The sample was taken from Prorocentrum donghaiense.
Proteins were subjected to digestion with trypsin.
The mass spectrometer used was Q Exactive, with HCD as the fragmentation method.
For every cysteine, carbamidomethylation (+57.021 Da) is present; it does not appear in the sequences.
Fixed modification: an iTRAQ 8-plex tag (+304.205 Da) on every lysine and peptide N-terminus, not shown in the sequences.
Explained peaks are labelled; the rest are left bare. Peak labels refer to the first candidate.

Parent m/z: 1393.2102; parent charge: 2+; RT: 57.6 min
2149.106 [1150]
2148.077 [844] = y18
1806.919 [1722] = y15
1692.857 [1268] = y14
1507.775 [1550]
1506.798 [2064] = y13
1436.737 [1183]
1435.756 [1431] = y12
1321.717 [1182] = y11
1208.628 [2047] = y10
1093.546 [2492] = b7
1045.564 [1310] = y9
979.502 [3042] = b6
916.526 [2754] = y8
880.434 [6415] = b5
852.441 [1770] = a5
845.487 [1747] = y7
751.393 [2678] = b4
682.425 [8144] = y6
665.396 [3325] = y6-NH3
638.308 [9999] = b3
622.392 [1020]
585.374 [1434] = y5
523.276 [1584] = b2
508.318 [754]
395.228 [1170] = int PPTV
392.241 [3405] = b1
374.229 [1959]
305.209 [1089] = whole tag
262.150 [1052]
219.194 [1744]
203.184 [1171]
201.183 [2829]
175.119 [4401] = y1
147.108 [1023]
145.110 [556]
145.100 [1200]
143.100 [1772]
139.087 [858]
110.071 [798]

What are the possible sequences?
SMDLEVNWANIYEAYPPTVIR
P(correct): 99%

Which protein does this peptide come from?
ADP,ATP carrier protein (PCOR1329_LOCUS42044, A0ABN9TT00, Prorocentrum cordatum), residues 234 to 254 (shared; other genes: 3).